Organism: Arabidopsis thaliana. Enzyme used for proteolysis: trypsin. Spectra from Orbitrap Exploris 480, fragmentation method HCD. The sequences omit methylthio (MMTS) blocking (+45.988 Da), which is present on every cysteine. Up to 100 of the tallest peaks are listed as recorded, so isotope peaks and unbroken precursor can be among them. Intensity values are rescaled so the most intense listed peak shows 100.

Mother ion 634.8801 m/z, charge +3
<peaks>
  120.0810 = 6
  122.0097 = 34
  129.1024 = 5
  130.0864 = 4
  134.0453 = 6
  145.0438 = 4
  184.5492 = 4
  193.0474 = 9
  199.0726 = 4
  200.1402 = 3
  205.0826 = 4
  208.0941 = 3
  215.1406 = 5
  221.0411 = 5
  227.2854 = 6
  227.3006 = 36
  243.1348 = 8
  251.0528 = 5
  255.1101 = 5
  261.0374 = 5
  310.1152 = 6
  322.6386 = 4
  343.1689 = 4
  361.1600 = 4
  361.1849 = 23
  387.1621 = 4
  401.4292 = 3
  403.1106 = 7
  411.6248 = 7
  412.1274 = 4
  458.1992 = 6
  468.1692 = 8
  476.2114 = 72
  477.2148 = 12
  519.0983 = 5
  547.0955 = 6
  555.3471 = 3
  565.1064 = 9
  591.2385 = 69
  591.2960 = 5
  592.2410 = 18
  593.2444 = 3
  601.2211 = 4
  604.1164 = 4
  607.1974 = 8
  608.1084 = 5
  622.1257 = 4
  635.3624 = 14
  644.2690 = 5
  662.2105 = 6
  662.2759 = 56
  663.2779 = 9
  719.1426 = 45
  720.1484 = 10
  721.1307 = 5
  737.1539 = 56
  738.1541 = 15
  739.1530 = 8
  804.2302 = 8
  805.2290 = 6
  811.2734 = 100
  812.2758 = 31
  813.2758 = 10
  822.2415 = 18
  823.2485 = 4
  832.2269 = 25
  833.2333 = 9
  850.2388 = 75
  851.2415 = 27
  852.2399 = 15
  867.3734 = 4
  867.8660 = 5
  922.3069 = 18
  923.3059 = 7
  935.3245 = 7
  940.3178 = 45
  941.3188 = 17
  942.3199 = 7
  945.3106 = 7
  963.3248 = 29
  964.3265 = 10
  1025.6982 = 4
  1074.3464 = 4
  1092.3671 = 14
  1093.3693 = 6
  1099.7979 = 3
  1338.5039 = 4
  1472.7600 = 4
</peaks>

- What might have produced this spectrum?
  ECCHGDLLECADDRAD (99%)

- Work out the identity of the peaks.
  - y1, 134.0453
- y2, 205.0826
- y3, 361.1849
- y4, 476.2114
- y5, 591.2385
- y6, 662.2759
- y7, 811.2734
- y8, 940.3178
- b4, 565.1064
- b5, 622.1257
- b6, 737.1539
- b7, 850.2388
- b8, 963.3248
- b9, 1092.3671
- y4-H2O, 458.1992
- y6-H2O, 644.2690
- y6-H2O^2, 322.6386
- y8-H2O, 922.3069
- b2-H2O, 261.0374
- b4-H2O, 547.0955
- b5-H2O, 604.1164
- b6-H2O, 719.1426
- b7-H2O, 832.2269
- b8-H2O, 945.3106
- b9-H2O, 1074.3464
- a2, 251.0528
- a7, 822.2415
- a8, 935.3245
- int(CA-CO), 193.0474
- int(LE-CO), 215.1406
- int(CA), 221.0411
- int(LE), 243.1348
- int(HGD), 310.1152
- int(DDR), 387.1621
- y4+i, 477.2148
- y5+i, 592.2410
- y5+2i, 593.2444
- y6+i, 663.2779
- b6-H2O+i, 720.1484
- b6+i, 738.1541
- b6+2i, 739.1530
- y7+i, 812.2758
- y7+2i, 813.2758
- a7+i, 823.2485
- b7-H2O+i, 833.2333
- b7+i, 851.2415
- b7+2i, 852.2399
- y8-H2O+i, 923.3059
- y8+i, 941.3188
- y8+2i, 942.3199
- b8+i, 964.3265
- b9+i, 1093.3693

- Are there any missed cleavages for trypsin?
  1 altogether: after R14.

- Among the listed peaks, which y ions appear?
  y1, y2, y3, y4, y5, y6, y7 and y8.

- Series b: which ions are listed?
  b4, b5, b6, b7, b8 and b9.